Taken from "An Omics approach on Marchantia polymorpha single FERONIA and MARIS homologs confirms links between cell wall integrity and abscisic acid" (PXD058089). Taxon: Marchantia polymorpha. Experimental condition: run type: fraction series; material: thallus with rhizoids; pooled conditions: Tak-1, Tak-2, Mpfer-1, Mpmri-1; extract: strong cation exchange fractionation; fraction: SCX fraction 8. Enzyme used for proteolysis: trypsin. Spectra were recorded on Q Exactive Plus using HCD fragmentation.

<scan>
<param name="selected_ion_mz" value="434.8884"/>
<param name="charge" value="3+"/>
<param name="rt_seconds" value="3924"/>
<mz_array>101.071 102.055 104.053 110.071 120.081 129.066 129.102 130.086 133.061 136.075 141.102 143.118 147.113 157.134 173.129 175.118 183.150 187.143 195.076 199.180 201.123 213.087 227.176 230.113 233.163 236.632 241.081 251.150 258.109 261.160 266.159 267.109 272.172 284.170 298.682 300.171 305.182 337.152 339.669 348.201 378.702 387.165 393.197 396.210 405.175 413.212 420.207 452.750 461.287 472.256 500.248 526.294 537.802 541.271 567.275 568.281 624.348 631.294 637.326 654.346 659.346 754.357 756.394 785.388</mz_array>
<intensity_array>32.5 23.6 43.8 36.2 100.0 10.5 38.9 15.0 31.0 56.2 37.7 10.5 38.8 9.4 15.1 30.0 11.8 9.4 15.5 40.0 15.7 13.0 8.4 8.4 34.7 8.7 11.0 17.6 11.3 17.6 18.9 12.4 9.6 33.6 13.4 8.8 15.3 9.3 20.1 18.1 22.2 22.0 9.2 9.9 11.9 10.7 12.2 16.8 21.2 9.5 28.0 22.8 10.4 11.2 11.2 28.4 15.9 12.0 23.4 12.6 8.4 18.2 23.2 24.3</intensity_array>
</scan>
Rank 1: QEFLMQLEHK [99%]
Formula: C58H91N15O17S | Error: -0.3 ppm | Explained intensity: 45% | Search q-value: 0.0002 | Observed mass: 1301.643 Da | Order not fixed by the main ion series: Q1-E2
What each peak is: 101.07 -> a1, 102.06 -> imm. E, 104.05 -> imm. M, 110.07 -> imm. H, 120.08 -> imm. F, 129.10 -> y1-H2O, 130.09 -> y1-NH3, 147.11 -> y1, 230.11 -> a2, 241.08 -> b2-NH3, 258.11 -> b2, 266.16 -> y2-H2O, 284.17 -> y2, 387.17 -> b3-H2O, 393.20 -> y6²⁺, 405.18 -> b3, 413.21 -> y3, 500.25 -> b4-H2O, 526.29 -> y4, 631.29 -> b5-H2O, 637.33 -> y5-NH3, 654.35 -> y5, 785.39 -> y6